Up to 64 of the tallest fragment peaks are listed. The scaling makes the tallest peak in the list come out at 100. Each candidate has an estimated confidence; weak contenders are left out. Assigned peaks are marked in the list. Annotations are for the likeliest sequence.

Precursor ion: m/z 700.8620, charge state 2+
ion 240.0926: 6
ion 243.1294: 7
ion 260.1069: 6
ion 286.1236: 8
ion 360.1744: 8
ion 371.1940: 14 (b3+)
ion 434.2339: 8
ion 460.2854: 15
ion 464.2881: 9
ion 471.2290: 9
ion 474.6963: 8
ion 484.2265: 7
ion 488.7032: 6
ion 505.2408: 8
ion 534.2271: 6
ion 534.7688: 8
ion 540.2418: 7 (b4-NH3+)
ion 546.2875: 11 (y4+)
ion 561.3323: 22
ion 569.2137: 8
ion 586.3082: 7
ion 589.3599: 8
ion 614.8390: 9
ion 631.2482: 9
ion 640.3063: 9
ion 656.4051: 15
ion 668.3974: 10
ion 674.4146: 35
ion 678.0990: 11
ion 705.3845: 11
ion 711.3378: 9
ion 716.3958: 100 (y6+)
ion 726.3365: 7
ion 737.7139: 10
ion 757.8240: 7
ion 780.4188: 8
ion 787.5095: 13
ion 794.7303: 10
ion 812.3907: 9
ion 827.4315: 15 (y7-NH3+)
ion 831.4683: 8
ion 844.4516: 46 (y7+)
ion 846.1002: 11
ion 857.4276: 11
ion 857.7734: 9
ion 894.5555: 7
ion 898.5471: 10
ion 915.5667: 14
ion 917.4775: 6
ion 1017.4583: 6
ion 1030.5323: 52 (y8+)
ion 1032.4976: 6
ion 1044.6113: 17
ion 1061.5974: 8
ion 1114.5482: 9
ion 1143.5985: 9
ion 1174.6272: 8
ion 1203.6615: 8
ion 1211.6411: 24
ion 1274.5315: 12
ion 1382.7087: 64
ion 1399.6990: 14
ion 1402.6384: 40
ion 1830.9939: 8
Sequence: QELWQGLEELR - confident, 99%
Modified residues: none
Molecular formula: C62H97N17O20
Calculated monoisotopic mass: 1399.7096 Da
Precursor error: -0.1 ppm
Intensity explained: 27%
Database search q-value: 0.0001
Species: Homo sapiens

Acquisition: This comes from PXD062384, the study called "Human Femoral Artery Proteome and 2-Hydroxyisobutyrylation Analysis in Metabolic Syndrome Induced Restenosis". The sample was obtained from Homo sapiens. Tissue ground in liquid nitrogen, lysed in Triton X-100 buffer with protease inhibitors, acetone precipitated, trypsin digested, reduced and alkylated, desalted on Strata X SPE; Khib peptide enrichment for the modification analysis; timsTOF Pro LC-MS/MS. Enzymatic digestion was performed using trypsin. The measurements were made on timsTOF Pro. Processing: isotope clusters collapsed and converted to charge 1; other peaks left as measured.